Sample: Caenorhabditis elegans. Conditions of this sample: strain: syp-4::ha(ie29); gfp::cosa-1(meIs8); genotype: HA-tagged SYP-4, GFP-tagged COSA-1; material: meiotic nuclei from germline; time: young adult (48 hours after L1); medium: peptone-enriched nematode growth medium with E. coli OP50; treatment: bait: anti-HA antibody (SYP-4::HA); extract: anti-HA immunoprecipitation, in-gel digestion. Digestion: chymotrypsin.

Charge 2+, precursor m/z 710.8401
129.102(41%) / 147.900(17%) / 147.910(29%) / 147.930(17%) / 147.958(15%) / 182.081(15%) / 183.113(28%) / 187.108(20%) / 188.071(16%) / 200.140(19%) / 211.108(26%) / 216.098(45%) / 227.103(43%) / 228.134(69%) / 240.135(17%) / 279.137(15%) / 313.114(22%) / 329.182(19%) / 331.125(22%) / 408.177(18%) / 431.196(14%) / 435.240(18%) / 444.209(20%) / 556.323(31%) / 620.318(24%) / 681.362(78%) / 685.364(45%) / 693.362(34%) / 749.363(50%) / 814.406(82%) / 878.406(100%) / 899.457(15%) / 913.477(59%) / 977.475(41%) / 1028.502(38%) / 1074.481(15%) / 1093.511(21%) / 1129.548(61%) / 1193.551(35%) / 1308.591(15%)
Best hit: INTDVEENARIM[+15.9949], probability 99%
Modified residues: oxidation on M12; Molecular formula: C57H97N17O23S; Calculated mass: 1419.6664 Da; Mass error: -0.5 ppm; Share of listed intensity explained: 63%; Neutral mass: 1419.666 Da
Matched peaks: 200.140 a(2), 211.108 b(2)-NH3, 228.134 b(2), 279.137 y(2), 313.114 internal NTD-H2O, 329.182 b(3), 331.125 internal NTD, 431.196 y(7)-NH3^2, 435.240 y(3), 444.209 b(4), 556.323 y(5)-CH4SO, 620.318 y(5), 685.364 y(6)-CH4SO, 749.363 y(6), 814.406 y(7)-CH4SO, 878.406 y(7), 913.477 y(8)-CH4SO, 977.475 y(8), 1028.502 y(9)-CH4SO, 1074.481 y(9)-H2O, 1129.548 y(10)-CH4SO, 1193.551 y(10)